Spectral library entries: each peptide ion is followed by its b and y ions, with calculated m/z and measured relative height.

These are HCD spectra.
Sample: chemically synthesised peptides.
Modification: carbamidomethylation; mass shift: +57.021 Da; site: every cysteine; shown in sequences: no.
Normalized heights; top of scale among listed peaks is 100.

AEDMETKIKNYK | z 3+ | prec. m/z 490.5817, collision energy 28
147.1128 (I=8.0) <y1>
201.0870 (I=18.0) <b2>
310.1761 (I=3.0) <y2>
316.1139 (I=4.0) <b3>
424.2191 (I=5.0) <y3>
447.7740 (I=7.0) <y7++>
512.2953 (I=4.0) <y8++>
552.3140 (I=6.0) <y4>
577.8156 (I=19.0) <y9++>
635.3290 (I=100.0) <y10++>
665.3981 (I=7.0) <y5>
699.8503 (I=35.0) <y11++>
793.4930 (I=3.0) <y6>
894.5407 (I=7.0) <y7>
1023.5833 (I=4.0) <y8>

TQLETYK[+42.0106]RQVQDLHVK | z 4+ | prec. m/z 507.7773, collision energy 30
147.1128 (I=19.0) <y1>
230.1135 (I=63.0) <b2>
246.1812 (I=8.0) <y2>
248.6657 (I=10.0) <y4++>
280.1642 (I=2.0) <y7+++>
343.1976 (I=10.0) <b3>
383.2401 (I=14.0) <y3>
496.3242 (I=16.0) <y4>
519.6230 (I=19.0) <y12+++>
561.8226 (I=21.0) <y9++>
562.6371 (I=3.0) <y13+++>
600.3318 (I=7.0) <y14+++>
611.3511 (I=26.0) <y5>
646.8753 (I=33.0) <y10++>
728.4070 (I=34.0) <y11++>
739.4097 (I=14.0) <y6>
778.9308 (I=100.0) <y12++>
838.4781 (I=3.0) <y7>
843.4521 (I=38.0) <y13++>

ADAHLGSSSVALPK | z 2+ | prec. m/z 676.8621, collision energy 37
147.1128 (I=24.0) <y1>
187.0713 (I=4.0) <b2>
244.1656 (I=100.0) <y2>
258.1085 (I=2.0) <b3>
357.2496 (I=9.0) <y3>
395.1674 (I=38.0) <b4>
428.2867 (I=4.0) <y4>
463.2223 (I=1.0) <b10++>
508.2514 (I=22.0) <b5>
548.3115 (I=3.0) <y11++>
565.2729 (I=7.0) <b6>
583.8300 (I=1.0) <y12++>
652.3049 (I=6.0) <b7>
826.3690 (I=10.0) <b9>
845.4727 (I=13.0) <y9>
925.4374 (I=10.0) <b10>
958.5568 (I=7.0) <y10>
996.4745 (I=22.0) <b11>
1109.5586 (I=4.0) <b12>

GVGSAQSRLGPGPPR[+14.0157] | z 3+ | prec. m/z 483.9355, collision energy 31
157.0972 (I=7.0) <b2>
214.1186 (I=1.0) <b3>
269.1608 (I=2.0) <y5++>
383.2401 (I=1.0) <y3>
440.2616 (I=1.0) <y4>
475.7802 (I=7.0) <y9++>
537.3143 (I=3.0) <y5>
539.8094 (I=11.0) <y10++>
575.3280 (I=14.0) <y11++>
594.3358 (I=3.0) <y6>
618.8440 (I=10.0) <y12++>
647.3547 (I=100.0) <y13++>
707.4199 (I=2.0) <y7>

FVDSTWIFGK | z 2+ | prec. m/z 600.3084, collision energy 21
204.1343 (I=7.0) <y2>
247.1441 (I=43.0) <b2>
351.2027 (I=10.0) <y3>
362.1711 (I=9.0) <b3>
449.2031 (I=2.0) <b4>
464.2867 (I=4.0) <y4>
526.7742 (I=1.0) <y9++>
550.2507 (I=2.0) <b5>
650.3661 (I=7.0) <y5>
736.3301 (I=1.0) <b6>
751.4138 (I=5.0) <y6>
838.4457 (I=11.0) <y7>
849.4141 (I=3.0) <b7>
953.4727 (I=100.0) <y8>
996.4825 (I=2.0) <b8>
1052.5411 (I=7.0) <y9>

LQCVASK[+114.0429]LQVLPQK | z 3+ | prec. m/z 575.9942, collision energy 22
147.1128 (I=4.0) <y1>
242.1499 (I=44.0) <b2>
243.1577 (I=3.0) <y4++>
275.1714 (I=1.0) <y2>
356.7213 (I=4.0) <y6++>
372.2242 (I=44.0) <y3>
402.1806 (I=11.0) <b3>
413.2633 (I=5.0) <y7++>
451.2317 (I=3.0) <b7++>
485.3082 (I=20.0) <y4>
501.2490 (I=7.0) <b4>
507.7737 (I=6.0) <b8++>
534.3322 (I=5.0) <y8++>
571.8030 (I=12.0) <b9++>
572.2861 (I=14.0) <b5>
577.8482 (I=11.0) <y9++>
584.3766 (I=24.0) <y5>
613.3668 (I=15.0) <y10++>
621.3372 (I=11.0) <b10++>
659.3181 (I=6.0) <b6>
662.9010 (I=14.0) <y11++>
677.8792 (I=7.0) <b11++>
712.4352 (I=26.0) <y6>
742.9163 (I=100.0) <y12++>
806.9456 (I=7.0) <y13++>
825.5193 (I=10.0) <y7>
901.4560 (I=5.0) <b7>
1014.5401 (I=2.0) <b8>
1154.6892 (I=2.0) <y9>
1225.7263 (I=2.0) <y10>

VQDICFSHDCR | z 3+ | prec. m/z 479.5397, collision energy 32
175.1190 (I=49.0) <y1>
228.1343 (I=23.0) <b2>
294.1214 (I=8.0) <y4++>
335.1496 (I=100.0) <y2>
337.6374 (I=10.0) <y5++>
343.1612 (I=8.0) <b3>
411.1716 (I=13.0) <y6++>
450.1765 (I=23.0) <y3>
491.1869 (I=66.0) <y7++>
547.7289 (I=20.0) <y8++>
587.2355 (I=28.0) <y4>
605.2424 (I=28.0) <y9++>
669.2717 (I=6.0) <y10++>
674.2675 (I=62.0) <y5>
821.3359 (I=52.0) <y6>
981.3666 (I=44.0) <y7>
1094.4506 (I=3.0) <y8>

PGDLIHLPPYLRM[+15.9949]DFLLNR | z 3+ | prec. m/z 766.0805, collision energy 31
175.1190 (I=9.4) <y1>
270.1085 (I=32.1) <b3>
383.1925 (I=47.2) <b4>
496.2766 (I=20.8) <b5>
633.3355 (I=28.3) <b6>
662.3984 (I=15.1) <y5>
727.3846 (I=1.9) <y11++>
746.4196 (I=35.8) <b7>
760.4081 (I=7.6) <b13++>
775.9110 (I=100.0) <y12++>
777.4254 (I=3.8) <y6>
832.4531 (I=32.1) <y13++>
891.4558 (I=1.9) <b15++>
900.9825 (I=60.4) <y14++>
957.5245 (I=11.3) <y15++>

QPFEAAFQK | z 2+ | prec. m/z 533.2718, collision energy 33
147.1128 (I=60.0) <y1>
226.1186 (I=3.0) <b2>
275.1714 (I=41.0) <y2>
373.1870 (I=6.0) <b3>
420.7162 (I=3.0) <y7++>
422.2398 (I=54.0) <y3>
469.2425 (I=7.0) <y8++>
493.2769 (I=64.0) <y4>
564.3140 (I=100.0) <y5>
644.3038 (I=4.0) <b6>
693.3566 (I=58.0) <y6>
840.4250 (I=63.0) <y7>
919.4308 (I=7.0) <b8>
937.4778 (I=5.0) <y8>

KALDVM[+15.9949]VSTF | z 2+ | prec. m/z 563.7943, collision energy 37
166.0863 (I=100.0) <y1>
200.1394 (I=4.0) <b2>
267.1339 (I=42.0) <y2>
313.2234 (I=11.0) <b3>
337.6807 (I=21.0) <b6++>
354.1660 (I=1.0) <y3>
428.2504 (I=18.0) <b4>
527.3188 (I=67.0) <b5>
674.3542 (I=42.0) <b6>
773.4226 (I=16.0) <b7>
860.4546 (I=5.0) <b8>
961.5023 (I=3.0) <b9>

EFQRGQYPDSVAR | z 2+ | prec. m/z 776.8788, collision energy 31
175.1190 (I=46.0) <y1>
246.1561 (I=3.0) <y2>
432.2565 (I=100.0) <y4>
561.2780 (I=12.0) <b4>
574.7940 (I=3.0) <y10++>
604.7702 (I=4.0) <b10++>
618.2994 (I=3.0) <b5>
638.8233 (I=3.0) <y11++>
644.3362 (I=24.0) <y6>
712.3575 (I=40.0) <y12++>
746.3580 (I=9.0) <b6>
807.3995 (I=13.0) <y7>
909.4213 (I=16.0) <b7>
935.4581 (I=5.0) <y8>
992.4796 (I=32.0) <y9>
1121.5011 (I=67.0) <b9>
1208.5331 (I=6.0) <b10>
1307.6014 (I=5.0) <b11>
1378.6385 (I=14.0) <b12>

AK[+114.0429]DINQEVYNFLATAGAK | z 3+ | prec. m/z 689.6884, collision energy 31
147.1128 (I=10.0) <y1>
218.1499 (I=4.0) <y2>
275.1714 (I=19.0) <y3>
314.1823 (I=16.0) <b2>
328.6718 (I=18.0) <b5++>
346.2085 (I=21.0) <y4>
389.7265 (I=4.0) <y8++>
392.7010 (I=31.0) <b6++>
429.2092 (I=16.0) <b3>
446.7480 (I=1.0) <y9++>
447.2562 (I=42.0) <y5>
457.2223 (I=45.0) <b7++>
506.7565 (I=7.0) <b8++>
518.2933 (I=100.0) <y6>
528.2797 (I=6.0) <y10++>
542.2933 (I=25.0) <b4>
588.2882 (I=5.0) <b9++>
631.3774 (I=84.0) <y7>
645.3097 (I=6.0) <b10++>
656.3362 (I=24.0) <b5>
718.8439 (I=12.0) <b11++>
778.4457 (I=62.0) <y8>
784.3948 (I=33.0) <b6>
892.4887 (I=73.0) <y9>
913.4374 (I=63.0) <b7>
1012.5058 (I=40.0) <b8>
1055.5520 (I=87.0) <y10>
1154.6205 (I=20.0) <y11>
1175.5691 (I=6.0) <b9>
1283.6631 (I=5.0) <y12>
1289.6121 (I=3.0) <b10>
1436.6804 (I=2.0) <b11>

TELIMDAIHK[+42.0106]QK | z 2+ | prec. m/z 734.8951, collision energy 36
147.1128 (I=5.0) <y1>
231.0975 (I=100.0) <b2>
275.1714 (I=1.0) <y2>
344.1816 (I=41.0) <b3>
445.2769 (I=21.0) <y3>
457.2657 (I=2.0) <b4>
506.7658 (I=4.0) <y8++>
563.3079 (I=4.0) <y9++>
582.3358 (I=32.0) <y4>
695.4199 (I=9.0) <y5>
766.4570 (I=15.0) <y6>
881.4839 (I=19.0) <y7>
1012.5244 (I=35.0) <y8>
1125.6085 (I=16.0) <y9>
1238.6925 (I=6.0) <y10>

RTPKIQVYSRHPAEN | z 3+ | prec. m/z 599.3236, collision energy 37
133.0608 (I=37.0) <y1>
242.1555 (I=16.0) <b4++>
258.1561 (I=19.0) <b2>
298.6976 (I=17.0) <b5++>
362.7269 (I=11.0) <b6++>
430.1932 (I=35.0) <y4>
483.3038 (I=73.0) <b4>
596.3879 (I=18.0) <b5>
615.3593 (I=100.0) <b10++>
683.8887 (I=96.0) <b11++>
724.4464 (I=12.0) <b6>
767.9337 (I=11.0) <b13++>
810.3853 (I=35.0) <y7>
973.4486 (I=68.0) <y8>
1072.5171 (I=45.0) <y9>
1200.5756 (I=12.0) <y10>